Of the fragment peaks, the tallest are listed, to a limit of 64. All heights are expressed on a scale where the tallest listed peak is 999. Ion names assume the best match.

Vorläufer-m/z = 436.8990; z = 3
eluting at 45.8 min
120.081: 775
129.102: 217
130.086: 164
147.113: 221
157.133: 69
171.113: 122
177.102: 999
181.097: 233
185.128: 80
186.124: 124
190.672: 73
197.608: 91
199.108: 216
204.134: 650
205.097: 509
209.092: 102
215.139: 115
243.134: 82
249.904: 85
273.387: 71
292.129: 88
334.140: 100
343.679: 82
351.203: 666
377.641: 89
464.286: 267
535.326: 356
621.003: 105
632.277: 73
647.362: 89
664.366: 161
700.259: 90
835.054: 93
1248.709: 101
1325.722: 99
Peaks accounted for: 147.11 y1; 204.13 y2; 351.20 y3; 464.29 y4; 535.33 y5; 664.37 y6; 205.10 b2; 334.14 b3; 129.10 y1-18; 130.09 y1-17; 186.12 y2-18; 177.10 a2; 157.13 internal AL-28; 171.11 internal PT-28; 181.10 internal PT-18; 185.13 internal AL; 199.11 internal PT; 215.14 internal TL; 243.13 internal LE; 120.08 immonium F
Possible identities:
1) GFEPTLEALFGK: confident, 99%
Matched intensity: 82%; Cleavages seen: 8 of 11; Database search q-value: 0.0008; Taxon: Homo sapiens

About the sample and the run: Digest: trypsin. Spectra from Q Exactive.